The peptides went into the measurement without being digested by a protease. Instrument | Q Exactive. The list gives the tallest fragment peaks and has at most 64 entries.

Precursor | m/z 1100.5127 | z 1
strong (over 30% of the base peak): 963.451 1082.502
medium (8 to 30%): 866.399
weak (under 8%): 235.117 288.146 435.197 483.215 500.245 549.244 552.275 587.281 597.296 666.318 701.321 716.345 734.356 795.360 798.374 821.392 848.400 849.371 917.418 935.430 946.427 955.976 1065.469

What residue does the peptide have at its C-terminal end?
F, that is, phenylalanine.

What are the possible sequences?
HPAENGKSNF
Certainty: 99%

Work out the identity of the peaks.
- 235.12: b2
- 435.20: b4
- 549.24: b5
- 552.28: y5
- 597.30: PAENGK internal
- 666.32: y6
- 716.35: b7-H2O
- 734.36: b7
- 795.36: y7
- 821.39: b8
- 849.37: y8-NH3
- 866.40: y8
- 917.42: b9-H2O
- 935.43: b9
- 946.43: y9-NH3
- 963.45: y9
- 1082.50: parent-H2O